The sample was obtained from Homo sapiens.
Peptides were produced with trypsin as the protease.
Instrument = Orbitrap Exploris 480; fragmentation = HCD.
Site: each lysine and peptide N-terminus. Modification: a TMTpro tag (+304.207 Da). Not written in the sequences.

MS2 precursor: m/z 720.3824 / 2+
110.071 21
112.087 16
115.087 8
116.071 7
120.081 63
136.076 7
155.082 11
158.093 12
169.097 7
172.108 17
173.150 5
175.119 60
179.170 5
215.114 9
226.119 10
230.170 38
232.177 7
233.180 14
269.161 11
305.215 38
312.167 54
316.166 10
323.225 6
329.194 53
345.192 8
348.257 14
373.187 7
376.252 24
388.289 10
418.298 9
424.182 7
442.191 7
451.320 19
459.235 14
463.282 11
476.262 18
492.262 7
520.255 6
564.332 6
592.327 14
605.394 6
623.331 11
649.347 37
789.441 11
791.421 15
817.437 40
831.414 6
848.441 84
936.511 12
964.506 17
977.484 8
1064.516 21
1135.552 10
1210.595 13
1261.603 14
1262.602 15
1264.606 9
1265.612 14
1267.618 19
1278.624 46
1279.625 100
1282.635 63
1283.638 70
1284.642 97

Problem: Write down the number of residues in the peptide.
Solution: 11 residues.

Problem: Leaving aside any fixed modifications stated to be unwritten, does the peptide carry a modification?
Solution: No, there is none to report.

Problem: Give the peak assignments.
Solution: [(175.119, "y_1"), (329.194, "y_3"), (476.262, "y_4"), (623.331, "y_5"), (312.167, "y_5^2+"), (791.421, "y_7"), (848.441, "y_8"), (977.484, "y_9"), (1064.516, "y_10"), (376.252, "b_1"), (463.282, "b_2"), (592.327, "b_3"), (649.347, "b_4"), (817.437, "b_6"), (964.506, "b_7"), (158.093, "y_1-NH3"), (215.114, "y_2-NH3"), (459.235, "y_4-NH3"), (831.414, "y_8-NH3"), (348.257, "a_1"), (564.332, "a_3"), (789.441, "a_6"), (936.511, "a_7"), (155.082, "int GP"), (169.097, "int PA"), (226.119, "int GPA"), (316.166, "int PAF"), (373.187, "int GPAF"), (112.087, "immonium R-NH3"), (120.081, "immonium F"), (305.215, "cleaved tag")]

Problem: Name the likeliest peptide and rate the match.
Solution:
- ASEGPAFFPGR (99%)

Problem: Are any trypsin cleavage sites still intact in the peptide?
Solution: Missed cleavages: none.

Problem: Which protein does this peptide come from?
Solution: Phenylalanine--tRNA ligase beta subunit (FARSB, Q9NSD9), residues 537 to 547.

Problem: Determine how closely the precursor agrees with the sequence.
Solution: From the calculated m/z, 720.3838, an error of -1.9 ppm follows.

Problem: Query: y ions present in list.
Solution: y1, y3, y4, y5, y7, y8, y9 and y10.